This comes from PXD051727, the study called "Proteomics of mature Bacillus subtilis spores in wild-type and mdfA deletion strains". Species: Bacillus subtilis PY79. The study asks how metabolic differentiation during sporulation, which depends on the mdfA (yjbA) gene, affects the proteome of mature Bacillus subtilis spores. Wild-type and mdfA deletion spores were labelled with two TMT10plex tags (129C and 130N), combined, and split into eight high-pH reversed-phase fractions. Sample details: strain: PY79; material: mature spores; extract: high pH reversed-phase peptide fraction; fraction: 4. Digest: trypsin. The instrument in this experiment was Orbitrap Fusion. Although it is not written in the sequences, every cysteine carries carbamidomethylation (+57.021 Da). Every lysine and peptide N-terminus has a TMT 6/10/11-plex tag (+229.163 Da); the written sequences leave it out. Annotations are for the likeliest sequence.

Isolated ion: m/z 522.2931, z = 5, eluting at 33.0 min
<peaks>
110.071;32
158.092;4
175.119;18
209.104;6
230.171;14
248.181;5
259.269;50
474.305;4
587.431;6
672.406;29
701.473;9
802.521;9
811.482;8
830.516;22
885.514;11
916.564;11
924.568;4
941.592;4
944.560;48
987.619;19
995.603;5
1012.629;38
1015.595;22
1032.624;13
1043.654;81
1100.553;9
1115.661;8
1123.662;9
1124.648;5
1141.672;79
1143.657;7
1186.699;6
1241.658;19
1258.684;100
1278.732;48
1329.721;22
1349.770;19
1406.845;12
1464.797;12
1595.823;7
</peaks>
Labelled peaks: 175.119 = y1 +R, 474.305 = y4 +SVL, 672.406 = y6 +PT, 941.592 = y8 +IR, 1012.629 = y9 +A, 1141.672 = y10 +E, 1278.732 = y11 +H, 1349.770 = y12 +A, 1464.797 = y13 +D, 587.431 = b1 +K, 701.473 = b2 +N, 830.516 = b3 +E, 944.560 = b4 +N, 1015.595 = b5 +A, 1143.657 = b6 +Q, 1258.684 = b7 +D, 1329.721 = b8 +A, 1595.823 = b10 +HE, 158.092 = y1-NH3, 811.482 = y7-NH3, 924.568 = y8-NH3, 995.603 = y9-NH3, 1123.662 = y10-H2O, 1124.648 = y10-NH3, 1241.658 = b7-NH3, 802.521 = a3, 916.564 = a4, 1115.661 = a6, 209.104 = AH internal, 110.071 = imm. H, 230.171 = tag ion
Candidates:
1) KNENAQDAHEAIRPTSVLR [confident]
Formula: C105[13C]8H189N33[15N]2O35; Mass error: -0.1 ppm; Explained intensity: 75%; Backbone bonds with an ion: 14 of 18; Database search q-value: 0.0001; From protein: DNA topoisomerase 1 (topA, P39814); Protein positions: 336-354; Measured neutral mass: 2606.429 Da